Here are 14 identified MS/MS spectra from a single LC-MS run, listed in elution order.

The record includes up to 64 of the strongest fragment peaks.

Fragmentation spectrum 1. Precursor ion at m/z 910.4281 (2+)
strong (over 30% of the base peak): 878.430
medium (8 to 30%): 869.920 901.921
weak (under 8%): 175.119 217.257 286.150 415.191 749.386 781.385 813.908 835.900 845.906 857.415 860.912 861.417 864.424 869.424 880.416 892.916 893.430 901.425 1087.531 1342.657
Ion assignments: y1 at 175.119, y2-17 at 286.150, b3 at 415.191, y12-64^2+ at 749.386, y12^2+ at 781.385, y13-64^2+ at 813.908, y13^2+ at 845.906, b7 at 864.424, precursor-64^2+ at 878.430, precursor-18^2+ at 901.425, precursor-17^2+ at 901.921
Call: EERQAHLTNQYM[+15.9949]QR - 0.90
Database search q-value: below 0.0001; Protein match: Polyadenylate-binding protein 1 (Pabpc1, P29341)

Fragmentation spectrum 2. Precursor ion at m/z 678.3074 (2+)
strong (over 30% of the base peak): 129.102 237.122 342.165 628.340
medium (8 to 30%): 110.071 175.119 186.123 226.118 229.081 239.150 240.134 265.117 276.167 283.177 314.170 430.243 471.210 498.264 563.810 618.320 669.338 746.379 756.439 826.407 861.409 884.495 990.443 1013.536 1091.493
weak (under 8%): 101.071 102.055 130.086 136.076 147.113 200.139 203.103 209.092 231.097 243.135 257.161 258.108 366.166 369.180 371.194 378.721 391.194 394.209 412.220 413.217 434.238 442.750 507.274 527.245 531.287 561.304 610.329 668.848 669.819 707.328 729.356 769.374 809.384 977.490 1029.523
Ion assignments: imm. Q at 101.071, imm. E at 102.055, imm. Y at 136.076, y1 at 175.119, a2 at 237.122, b2 at 265.117, y2 at 276.167, b3 at 366.166, y3 at 391.194, y5 at 561.304, y6 at 618.320, y7-17 at 729.356, y7 at 746.379, y8 at 861.409, y9 at 990.443, y10 at 1091.493
Call: TYTEDQGGIDTR - 0.99
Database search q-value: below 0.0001; Protein match: Proline-rich coiled-coil 2B (Prrc2b, F8WHT3)

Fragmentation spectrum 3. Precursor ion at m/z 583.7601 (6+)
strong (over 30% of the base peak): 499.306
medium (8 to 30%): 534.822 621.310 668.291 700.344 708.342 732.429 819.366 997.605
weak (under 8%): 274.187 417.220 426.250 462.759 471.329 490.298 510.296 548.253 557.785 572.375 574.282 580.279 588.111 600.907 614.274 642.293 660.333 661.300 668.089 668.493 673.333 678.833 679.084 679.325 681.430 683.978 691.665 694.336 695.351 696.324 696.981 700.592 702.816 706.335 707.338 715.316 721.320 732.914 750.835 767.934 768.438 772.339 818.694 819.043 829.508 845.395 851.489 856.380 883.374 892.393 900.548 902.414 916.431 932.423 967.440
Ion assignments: y4 at 417.220, y10^2+ at 548.253, y6 at 621.310, y18^3+ at 683.978, y7 at 708.342, y14^2+ at 750.835, y21^3+ at 818.694, y15^2+ at 819.366, y8 at 845.395, y9 at 932.423
Call: GSQTYHQGGQFEQHFQHGGYQYSHSGFGQGR - 0.90
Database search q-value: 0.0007; Protein match: Protein FAM98A (Fam98a, Q3TJZ6)

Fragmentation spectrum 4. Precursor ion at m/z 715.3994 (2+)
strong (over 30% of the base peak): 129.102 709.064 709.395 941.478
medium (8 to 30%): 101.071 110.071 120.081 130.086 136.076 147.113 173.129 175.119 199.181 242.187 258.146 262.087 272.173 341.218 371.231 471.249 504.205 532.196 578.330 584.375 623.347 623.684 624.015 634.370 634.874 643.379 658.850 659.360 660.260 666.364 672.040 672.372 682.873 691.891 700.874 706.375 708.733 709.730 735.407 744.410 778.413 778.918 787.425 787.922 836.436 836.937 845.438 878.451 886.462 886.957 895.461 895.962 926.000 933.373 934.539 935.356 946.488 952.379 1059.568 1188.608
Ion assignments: imm. Q at 101.071, y1-18 at 129.102, y1-17 at 130.086, y1 at 147.113, b2 at 242.187, b3 at 371.231, y11^2+ at 658.850, y8 at 946.488, y9 at 1059.568, y10 at 1188.608
Call: IKELSQEVENLK - 0.90
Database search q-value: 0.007; Protein match: Filamin A-interacting protein 1-like (Filip1l, Q6P6L0)

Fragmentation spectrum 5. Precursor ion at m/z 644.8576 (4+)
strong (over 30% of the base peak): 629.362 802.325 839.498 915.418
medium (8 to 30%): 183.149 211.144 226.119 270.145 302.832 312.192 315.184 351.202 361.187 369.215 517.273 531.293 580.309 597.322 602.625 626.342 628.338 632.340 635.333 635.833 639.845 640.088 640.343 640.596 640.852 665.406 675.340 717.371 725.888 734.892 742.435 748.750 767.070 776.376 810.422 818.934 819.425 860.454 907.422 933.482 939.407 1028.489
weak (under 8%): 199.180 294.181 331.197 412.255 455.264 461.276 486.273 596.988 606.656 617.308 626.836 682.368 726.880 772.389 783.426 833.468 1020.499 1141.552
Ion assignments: internal-PAG at 226.119, internal-PAT at 270.145, internal-TPL-18 at 294.181, internal-TPL at 312.192, y7^2+ at 315.184, internal-QALV at 412.255, y5 at 461.276, y7 at 629.362, b11-17^2+ at 632.340, precursor-17^4+ at 640.596, b11^2+ at 640.852, b19^3+ at 682.368, b13-18^2+ at 725.888, b13^2+ at 734.892, y8 at 742.435, b6 at 772.389, b14^2+ at 783.426, b15-17^2+ at 810.422, b15^2+ at 818.934, y9 at 839.498, b16-18^2+ at 860.454
Call: QTEREKPQALVTSPATPLPAGSGIK - 0.90
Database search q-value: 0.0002; Protein match: Craniofacial development protein 1 (Cfdp1, O88271)

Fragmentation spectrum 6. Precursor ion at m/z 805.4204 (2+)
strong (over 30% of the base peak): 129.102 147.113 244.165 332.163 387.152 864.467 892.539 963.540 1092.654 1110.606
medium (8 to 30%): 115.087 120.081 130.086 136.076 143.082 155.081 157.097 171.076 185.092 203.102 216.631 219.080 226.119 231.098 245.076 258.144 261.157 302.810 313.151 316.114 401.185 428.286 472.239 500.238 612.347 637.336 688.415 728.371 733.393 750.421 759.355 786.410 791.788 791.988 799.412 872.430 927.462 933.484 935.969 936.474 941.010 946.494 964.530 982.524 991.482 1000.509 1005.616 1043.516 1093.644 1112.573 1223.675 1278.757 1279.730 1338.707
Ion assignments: a2 at 115.087, imm. F at 120.081, y1-18 at 129.102, y1-17 at 130.086, imm. Y at 136.076, b2 at 143.082, y1 at 147.113, y2 at 261.157, internal-AED at 316.114, b4 at 387.152, a5 at 472.239, b5 at 500.238, y10^2+ at 612.347, y5 at 637.336, b7-18 at 728.371, y6-17 at 733.393, y6 at 750.421, y7 at 864.467, y8 at 963.540, y9 at 1110.606, b10-17 at 1112.573, y10 at 1223.675, y11 at 1338.707
Call: AAEDLFVNIRGYNK - 0.99
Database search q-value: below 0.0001; Protein match: Nck-associated protein 1 (Nckap1, P28660)
Looks chimeric with: M[+15.9949]AISVSLPPLRQPGK, charge 2, m/z 805.46; its peaks: b2 at 219.080, b3 at 332.163, y8 at 892.539, y9 at 1005.616, y10 at 1092.654, y12 at 1278.757

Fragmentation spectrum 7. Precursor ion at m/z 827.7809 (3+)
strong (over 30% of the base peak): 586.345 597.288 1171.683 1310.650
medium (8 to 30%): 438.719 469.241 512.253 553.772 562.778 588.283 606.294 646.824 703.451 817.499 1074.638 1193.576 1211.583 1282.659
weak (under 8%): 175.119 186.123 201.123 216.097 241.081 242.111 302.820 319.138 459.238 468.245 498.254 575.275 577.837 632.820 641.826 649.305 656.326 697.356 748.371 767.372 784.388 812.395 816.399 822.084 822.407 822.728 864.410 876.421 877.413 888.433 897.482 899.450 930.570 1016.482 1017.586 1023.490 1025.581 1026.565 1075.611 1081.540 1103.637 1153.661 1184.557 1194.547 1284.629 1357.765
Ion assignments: internal-SL at 201.123, b2-18 at 241.081, internal-PGS at 242.111, b7^2+ at 438.719, internal-PGSLN at 469.241, b8^2+ at 512.253, b9-18^2+ at 553.772, b9^2+ at 562.778, y11-17^2+ at 577.837, y11^2+ at 586.345, b10-18^2+ at 597.288, b10^2+ at 606.294, b11-18^2+ at 646.824, b5 at 649.305, y6 at 703.451, b6 at 748.371, b14-18^2+ at 767.372, y7 at 817.499, b7 at 876.421, y8 at 930.570, b8 at 1023.490, y10 at 1074.638, y11-18 at 1153.661, y11 at 1171.683, b10-18 at 1193.576, b10-17 at 1194.547, b10 at 1211.583, a11 at 1282.659, b11 at 1310.650, y13 at 1357.765
Call: [+42.0106]-SEPHRVQFTSVPGSLNPAFLKK - 0.99
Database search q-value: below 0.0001; Protein match: Ubinuclein-1 (Ubn1, Q4G0F8)

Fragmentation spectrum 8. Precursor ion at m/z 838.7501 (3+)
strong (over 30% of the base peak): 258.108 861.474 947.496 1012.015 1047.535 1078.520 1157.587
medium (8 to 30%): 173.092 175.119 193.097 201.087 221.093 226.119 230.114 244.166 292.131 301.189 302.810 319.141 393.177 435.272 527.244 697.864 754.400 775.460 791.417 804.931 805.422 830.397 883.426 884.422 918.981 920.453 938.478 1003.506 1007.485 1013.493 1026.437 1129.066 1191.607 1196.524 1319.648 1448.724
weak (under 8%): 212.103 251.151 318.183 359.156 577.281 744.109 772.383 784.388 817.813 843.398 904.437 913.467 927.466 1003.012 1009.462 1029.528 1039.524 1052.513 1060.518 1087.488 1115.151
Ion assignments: a2 at 173.092, y1 at 175.119, internal-GY-28 at 193.097, b2 at 201.087, internal-GY at 221.093, a3 at 230.114, b3 at 258.108, internal-GYA at 292.131, y3 at 435.272, y11^2+ at 697.864, y12^2+ at 754.400, y13^2+ at 804.931, b15-18^2+ at 830.397, y14^2+ at 861.474, y15^2+ at 918.981, y16^2+ at 947.496, y17-18^2+ at 1003.012, y17-17^2+ at 1003.506, y17^2+ at 1012.015, y18^2+ at 1047.535, y19^2+ at 1129.066, y20^2+ at 1157.587
Call: AEGYAEGDLTLYHRTSVTDFLR - 0.99
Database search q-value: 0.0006; Protein match: pre-rRNA 2'-O-ribose RNA methyltransferase FTSJ3 (Ftsj3, Q9DBE9)

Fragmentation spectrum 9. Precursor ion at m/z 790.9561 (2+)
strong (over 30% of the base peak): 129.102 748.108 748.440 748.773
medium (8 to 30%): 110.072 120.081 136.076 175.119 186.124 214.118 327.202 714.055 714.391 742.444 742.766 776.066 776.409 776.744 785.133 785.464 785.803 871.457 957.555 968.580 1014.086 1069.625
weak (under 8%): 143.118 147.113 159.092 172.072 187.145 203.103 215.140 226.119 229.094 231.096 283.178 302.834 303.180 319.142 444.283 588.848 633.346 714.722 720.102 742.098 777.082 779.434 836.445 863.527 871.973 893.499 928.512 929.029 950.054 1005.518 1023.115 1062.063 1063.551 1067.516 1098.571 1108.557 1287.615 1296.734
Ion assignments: y1-18 at 129.102, a2 at 143.118, y1 at 147.113, y4 at 444.283, y9 at 968.580, y10 at 1069.625
Call: GLNGGITPLNSISPLK - 0.90
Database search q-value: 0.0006; Protein match: Cytoplasmic polyadenylation element-binding protein 4 (Cpeb4, Q7TN98)

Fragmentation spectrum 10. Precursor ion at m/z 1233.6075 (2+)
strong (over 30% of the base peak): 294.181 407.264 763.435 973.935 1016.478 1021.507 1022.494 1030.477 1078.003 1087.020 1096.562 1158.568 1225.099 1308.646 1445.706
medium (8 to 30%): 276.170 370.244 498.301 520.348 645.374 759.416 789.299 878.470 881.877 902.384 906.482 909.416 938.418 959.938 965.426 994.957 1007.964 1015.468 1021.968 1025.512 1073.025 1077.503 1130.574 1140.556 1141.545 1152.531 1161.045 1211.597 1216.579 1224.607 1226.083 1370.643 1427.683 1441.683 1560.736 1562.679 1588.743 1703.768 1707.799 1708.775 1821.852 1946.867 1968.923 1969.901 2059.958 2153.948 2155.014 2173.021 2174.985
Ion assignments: y2-18 at 276.170, y2 at 294.181, b4 at 370.244, y3 at 407.264, b5 at 498.301, y4 at 520.348, b6 at 645.374, b7 at 759.416, y6 at 763.435, y7 at 878.470, b8 at 906.482, b16^2+ at 909.416, b17-17^2+ at 965.426, b17^2+ at 973.935, b9 at 1021.507, b18-17^2+ at 1021.968, b18^2+ at 1030.477, y18^2+ at 1077.503, b19-18^2+ at 1078.003, b19^2+ at 1087.020, y9 at 1096.562, a10 at 1130.574, b10-18 at 1140.556, y19^2+ at 1141.545, b10 at 1158.568, y10 at 1211.597, precursor-18^2+ at 1224.607, precursor-17^2+ at 1225.099, y11 at 1308.646, b12 at 1370.643, y12-18 at 1427.683, b13 at 1441.683, y12 at 1445.706, y13 at 1560.736, b14 at 1588.743, b15 at 1703.768, y14 at 1707.799, y15 at 1821.852, b17 at 1946.867, y16 at 1968.923, b18 at 2059.958, b19-18 at 2155.014, b19 at 2173.021
Call: ALKGQFNFDHPDAFDNELIFK - 0.99
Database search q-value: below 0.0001; Protein match: Uridine-cytidine kinase 2 (Uck2, Q99PM9)

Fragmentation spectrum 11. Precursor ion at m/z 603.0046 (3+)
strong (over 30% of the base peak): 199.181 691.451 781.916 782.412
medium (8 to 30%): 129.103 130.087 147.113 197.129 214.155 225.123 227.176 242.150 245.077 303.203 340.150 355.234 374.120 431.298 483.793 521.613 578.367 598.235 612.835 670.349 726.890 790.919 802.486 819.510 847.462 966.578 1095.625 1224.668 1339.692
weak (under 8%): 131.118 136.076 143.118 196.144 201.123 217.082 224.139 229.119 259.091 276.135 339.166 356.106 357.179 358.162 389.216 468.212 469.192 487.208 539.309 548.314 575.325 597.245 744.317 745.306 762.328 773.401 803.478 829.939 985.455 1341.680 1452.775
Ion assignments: y1-18 at 129.103, y1-17 at 130.087, y1 at 147.113, a2 at 199.181, internal-LD-28 at 201.123, internal-LQ-28 at 214.155, internal-DE-28 at 217.082, b2 at 227.176, internal-LD at 229.119, internal-LQ at 242.150, internal-DE at 245.077, internal-EE at 259.091, internal-FQ at 276.135, y3 at 303.203, internal-LDE-18 at 340.150, b3 at 355.234, internal-QLD at 357.179, internal-LDE at 358.162, internal-DEE at 374.120, internal-FQL at 389.216, y4 at 431.298, y8^2+ at 483.793, internal-LDEE at 487.208, y9-18^2+ at 539.309, y9^2+ at 548.314, y5 at 578.367, y10^2+ at 612.835, y11^2+ at 670.349, y6 at 691.451, y12^2+ at 726.890, y13-18^2+ at 781.916, y13-17^2+ at 782.412, y13^2+ at 790.919, y7-17 at 802.486, y7 at 819.510, y14^2+ at 847.462, y8 at 966.578, y9 at 1095.625, y10 at 1224.668, y11 at 1339.692, y12 at 1452.775
Call: LLQLDEEFQLFKGVK - 0.99
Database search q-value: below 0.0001; Protein match: tRNA (cytidine(32)/guanosine(34)-2'-O)-methyltransferase (Ftsj1, Q8CBC7)

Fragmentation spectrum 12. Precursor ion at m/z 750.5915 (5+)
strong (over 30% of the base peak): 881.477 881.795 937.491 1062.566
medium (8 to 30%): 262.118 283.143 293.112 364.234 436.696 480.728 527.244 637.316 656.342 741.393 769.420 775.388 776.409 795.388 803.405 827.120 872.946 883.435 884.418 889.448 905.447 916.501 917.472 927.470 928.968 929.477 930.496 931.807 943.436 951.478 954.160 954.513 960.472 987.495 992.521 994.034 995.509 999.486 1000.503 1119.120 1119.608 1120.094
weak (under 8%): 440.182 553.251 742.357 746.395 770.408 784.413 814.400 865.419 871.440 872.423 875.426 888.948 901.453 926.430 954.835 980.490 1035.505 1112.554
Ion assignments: b2 at 262.118, internal-YE at 293.112, internal-ILH at 364.234, b7-17^2+ at 436.696, internal-FYE at 440.182, b8^2+ at 480.728, y19^3+ at 746.395, b6 at 775.388, y21^3+ at 827.120, y22^3+ at 881.477, y15^2+ at 888.948, y15^2+ 13C at 889.448, y16-17^2+ at 928.968, b15-18^2+ at 929.477, y23^3+ at 930.496, y16^2+ at 937.491, b8-17 at 943.436, y24^3+ at 954.160, b8 at 960.472, y17^2+ at 994.034, b17-17^2+ at 1035.505, y18^2+ at 1062.566, y19^2+ at 1119.120
Call: FNKEQQNAFYEILHLPNLTEEQRNGFIQSLK - 0.90
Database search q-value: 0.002; Protein match: Immunoglobulin G-binding protein A (spa, P38507)

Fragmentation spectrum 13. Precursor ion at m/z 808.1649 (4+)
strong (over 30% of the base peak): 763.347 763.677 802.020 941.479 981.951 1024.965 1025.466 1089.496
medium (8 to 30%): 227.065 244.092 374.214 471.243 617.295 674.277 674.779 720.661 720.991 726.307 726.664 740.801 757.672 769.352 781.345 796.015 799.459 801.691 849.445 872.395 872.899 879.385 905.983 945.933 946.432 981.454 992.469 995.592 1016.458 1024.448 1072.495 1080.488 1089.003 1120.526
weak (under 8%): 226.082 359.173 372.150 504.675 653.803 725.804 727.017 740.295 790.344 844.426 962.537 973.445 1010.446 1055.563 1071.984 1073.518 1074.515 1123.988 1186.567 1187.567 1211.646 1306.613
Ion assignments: b10^2+ at 653.803, y6 at 799.459, y14^2+ at 849.445, b7 at 879.385, y15^2+ at 905.983, y16^2+ at 962.537, b8 at 992.469, y8 at 995.592, y17^2+ at 1055.563, b9 at 1120.526, y10 at 1211.646, b10 at 1306.613
Call: VDRSYEELQWLLNMIQTDPVPYVRHK - 0.90
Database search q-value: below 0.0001; Protein match: Transcription initiation factor TFIID subunit 2 (Taf2, Q8C176)

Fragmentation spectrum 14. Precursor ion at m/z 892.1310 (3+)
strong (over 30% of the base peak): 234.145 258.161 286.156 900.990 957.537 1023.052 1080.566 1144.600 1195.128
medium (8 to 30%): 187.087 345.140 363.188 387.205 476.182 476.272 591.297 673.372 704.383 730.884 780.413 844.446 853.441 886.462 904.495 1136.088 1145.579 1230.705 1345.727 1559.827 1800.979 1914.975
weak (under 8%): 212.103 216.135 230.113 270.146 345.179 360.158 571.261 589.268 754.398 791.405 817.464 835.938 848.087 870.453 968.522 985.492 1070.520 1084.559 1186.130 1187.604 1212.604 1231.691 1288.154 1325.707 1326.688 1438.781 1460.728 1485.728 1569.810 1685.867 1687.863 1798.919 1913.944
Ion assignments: internal-TQ-18 at 212.103, y2-18 at 216.135, internal-TQ at 230.113, y2 at 234.145, a2 at 258.161, b2 at 286.156, internal-TQD at 345.140, y3-18 at 345.179, internal-DMI at 360.158, y3 at 363.188, b3 at 387.205, internal-TQDM at 476.182, y4 at 476.272, y5 at 591.297, y12^2+ at 673.372, y6 at 704.383, y13^2+ at 730.884, y14^2+ at 780.413, y7 at 817.464, y15-17^2+ at 835.938, y15^2+ at 844.446, precursor-17^3+ at 886.462, y16^2+ at 900.990, y8 at 904.495, y17^2+ at 957.537, y18^2+ at 1023.052, y19^2+ at 1080.566, y20-17^2+ at 1136.088, y20^2+ at 1144.600, y21^2+ at 1195.128, b21-17^2+ at 1212.604, y11 at 1230.705, y22^2+ at 1288.154, y12 at 1345.727, y14 at 1559.827, y16 at 1800.979
Call: VWTQDMILQVDDRAVSLIDLESK - 0.99
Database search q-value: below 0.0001; Protein match: Epidermal growth factor receptor kinase substrate 8 (Eps8, Q08509)

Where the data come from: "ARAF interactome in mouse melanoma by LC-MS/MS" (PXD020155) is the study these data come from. The sample material stems from Mus musculus. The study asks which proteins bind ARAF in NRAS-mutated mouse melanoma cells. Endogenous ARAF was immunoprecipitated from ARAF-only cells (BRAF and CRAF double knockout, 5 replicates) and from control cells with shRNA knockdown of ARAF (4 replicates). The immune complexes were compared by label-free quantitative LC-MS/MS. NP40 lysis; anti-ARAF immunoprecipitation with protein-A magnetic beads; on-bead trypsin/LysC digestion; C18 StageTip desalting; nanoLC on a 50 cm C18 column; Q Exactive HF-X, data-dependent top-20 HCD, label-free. The digesting enzyme was trypsin. Note that the data were acquired on Q Exactive HF-X with HCD fragmentation.